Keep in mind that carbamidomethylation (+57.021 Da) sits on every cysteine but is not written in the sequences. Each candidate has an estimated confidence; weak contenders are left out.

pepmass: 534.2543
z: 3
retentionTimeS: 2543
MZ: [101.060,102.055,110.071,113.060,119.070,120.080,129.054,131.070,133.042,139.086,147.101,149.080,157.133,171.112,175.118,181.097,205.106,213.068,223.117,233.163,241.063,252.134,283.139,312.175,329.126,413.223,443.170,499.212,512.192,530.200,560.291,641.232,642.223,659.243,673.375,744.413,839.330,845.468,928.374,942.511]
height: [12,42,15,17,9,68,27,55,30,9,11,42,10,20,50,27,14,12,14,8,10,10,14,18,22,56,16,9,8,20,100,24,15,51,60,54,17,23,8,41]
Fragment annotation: y1 +R at 175.12, y2 +H at 312.18, y3 +T at 413.22, y4 +F at 560.29, y5 +L at 673.38, y6 +A at 744.41, y8 +PT at 942.51, b3 +CPA at 329.13, b4 +N at 443.17, b5 +S at 530.20, b6 +E at 659.24, b9 +PTA at 928.37, b5-18 at 512.19, b6-18 at 641.23, b8-18 at 839.33, a1 at 133.04, PAN internal at 283.14, PANSE internal at 499.21, Imm-E at 102.06, Imm-H at 110.07, Imm-F at 120.08
Putative peptide: CPANSEPTALFTHR
Match confidence: 0.98
PTMs: only the fixed ones; Monoisotopic mass: 1599.7464 Da; Share of listed intensity explained: 68%; Bonds covered: 10 of 13; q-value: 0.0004; Residues the ladder does not order: C1-A3, P7-T8

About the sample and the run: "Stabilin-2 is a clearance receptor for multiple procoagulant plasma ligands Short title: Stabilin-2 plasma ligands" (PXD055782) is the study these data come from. Species sampled: Homo sapiens. Experimental condition: material: cultured cells incubated with human plasma; treatment: human plasma and biotin (TurboID proximity labeling); extract: streptavidin pull-down of biotinylated proteins. Proteolysis: trypsin. Data were collected with HCD fragmentation on Q Exactive.